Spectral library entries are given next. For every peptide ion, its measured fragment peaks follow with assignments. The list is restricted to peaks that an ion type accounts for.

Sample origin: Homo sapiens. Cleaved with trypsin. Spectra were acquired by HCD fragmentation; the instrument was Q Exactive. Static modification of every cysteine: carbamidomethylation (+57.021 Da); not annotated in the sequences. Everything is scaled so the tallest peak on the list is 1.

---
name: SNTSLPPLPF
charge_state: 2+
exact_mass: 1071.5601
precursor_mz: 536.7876
mz_values: [120.081,166.086,167.118,173.128,174.087,183.149,185.055,195.112,201.123,202.082,211.144,216.097,263.138,285.119,303.129,308.196,372.150,376.222,390.161,395.228,405.249,421.283,473.272,475.249,485.234,503.244,570.327,582.284,600.296,669.353,679.339,697.343,792.424]
intensity_values: [0.05,0.02,0.03,0.01,0.01,0.05,0.03,0.11,0.02,0.15,0.07,0.02,1.00,0.05,0.05,0.37,0.07,0.02,0.01,0.02,0.02,0.01,0.02,0.02,0.07,0.02,0.33,0.02,0.01,0.02,0.02,0.02,0.02]
label: ["imm F","y1","int(PP-CO)","int(SL-CO)","a2","int(LP-CO)","b2-NH3","int(PP)","int(SL)","b2","int(LP)","int(NT)","y2","b3-H2O","b3","int(LPP)","b4-H2O","y3","b4","int(SLPP)","int(PPLP)","int(LPPL)","y4","a5","b5-H2O","b5","y5","b6-H2O","b6","a7","b7-H2O","b7","b8-H2O"]
Confidence: 0.99